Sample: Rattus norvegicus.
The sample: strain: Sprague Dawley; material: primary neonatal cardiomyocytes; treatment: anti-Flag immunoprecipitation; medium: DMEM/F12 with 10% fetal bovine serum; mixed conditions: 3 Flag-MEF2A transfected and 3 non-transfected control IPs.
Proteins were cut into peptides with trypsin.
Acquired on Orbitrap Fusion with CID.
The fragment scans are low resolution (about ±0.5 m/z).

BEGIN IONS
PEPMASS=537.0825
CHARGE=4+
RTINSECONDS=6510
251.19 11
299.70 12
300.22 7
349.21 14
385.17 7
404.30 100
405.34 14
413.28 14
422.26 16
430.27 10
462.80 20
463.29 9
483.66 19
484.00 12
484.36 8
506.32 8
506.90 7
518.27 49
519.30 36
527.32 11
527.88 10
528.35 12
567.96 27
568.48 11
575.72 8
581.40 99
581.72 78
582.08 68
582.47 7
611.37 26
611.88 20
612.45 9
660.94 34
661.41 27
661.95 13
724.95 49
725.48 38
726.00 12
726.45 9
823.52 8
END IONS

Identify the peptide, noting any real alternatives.
1. [iTRAQ8plex]-VPPVQVSPLIK[iTRAQ8plex]FGR, probability 0.99

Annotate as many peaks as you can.
404.30: b1
581.40: y13 3+
724.95: y10 2+
660.94: y9 2+
567.96: y7 2+
611.37: y8 2+ or b9 2+
462.80: y5 2+ or b6 2+
405.34: b1 isotope
506.32: b7 2+

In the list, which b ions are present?
b1 and b7.

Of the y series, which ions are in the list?
y7, y9, y10 and y13.

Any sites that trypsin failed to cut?
Total missed: 1 (after K11).